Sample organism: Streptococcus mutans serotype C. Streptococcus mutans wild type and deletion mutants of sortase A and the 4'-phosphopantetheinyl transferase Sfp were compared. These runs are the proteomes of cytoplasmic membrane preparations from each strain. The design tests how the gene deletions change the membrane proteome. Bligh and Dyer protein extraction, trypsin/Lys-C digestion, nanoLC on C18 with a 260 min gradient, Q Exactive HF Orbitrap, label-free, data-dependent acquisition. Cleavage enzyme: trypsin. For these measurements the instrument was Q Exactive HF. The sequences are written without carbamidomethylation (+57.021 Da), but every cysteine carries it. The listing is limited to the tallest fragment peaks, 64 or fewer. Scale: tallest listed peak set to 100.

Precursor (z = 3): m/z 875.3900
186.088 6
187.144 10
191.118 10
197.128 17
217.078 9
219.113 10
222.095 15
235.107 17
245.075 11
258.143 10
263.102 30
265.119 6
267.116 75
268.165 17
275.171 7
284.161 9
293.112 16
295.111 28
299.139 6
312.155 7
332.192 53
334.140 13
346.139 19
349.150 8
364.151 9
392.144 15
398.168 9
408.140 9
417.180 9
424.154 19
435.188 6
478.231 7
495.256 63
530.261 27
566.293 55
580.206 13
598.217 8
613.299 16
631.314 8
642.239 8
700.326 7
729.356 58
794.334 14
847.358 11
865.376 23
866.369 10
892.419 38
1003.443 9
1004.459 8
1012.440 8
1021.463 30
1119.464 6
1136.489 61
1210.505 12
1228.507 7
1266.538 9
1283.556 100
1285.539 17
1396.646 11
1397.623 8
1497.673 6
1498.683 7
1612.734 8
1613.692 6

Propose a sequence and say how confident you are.
MYESSPVAFDTIFDEYYAYGQK - near certain

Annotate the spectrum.
  186.09 int(GQ)
  191.12 int(AF-CO)
  197.13 int(PV)
  219.11 int(AF)
  235.11 int(YA)
  245.08 int(DE)
  258.14 y2-NH3
  263.10 int(FD)
  265.12 int(YE-CO)
  267.12 a2
  268.17 int(PVA)
  275.17 y2
  284.16 int(SPV)
  293.11 int(YE)
  295.11 b2
  332.19 y3
  334.14 int(AFD)
  346.14 int(FDT-H2O)
  349.15 int(YGQ)
  364.15 int(FDT)
  392.14 int(FDE)
  398.17 int(YYA)
  408.14 int(DEY)
  424.15 b3
  435.19 int(AFDT)
  478.23 y4-NH3
  495.26 y4
  530.26 int(PVAFD)
  566.29 y5
  580.21 b5-H2O
  598.22 b5
  729.36 y6
  794.33 b7
  847.36 b8-H2O
  865.38 b8
  892.42 y7
  1003.44 y8-H2O
  1012.44 b9
  1021.46 y8
  1119.46 y9-NH3
  1136.49 y9
  1210.51 b11-H2O
  1228.51 b11
  1266.54 y10-NH3
  1283.56 y10
  1396.65 y11

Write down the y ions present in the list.
y2, y3, y4, y5, y6, y7, y8, y9, y10 and y11.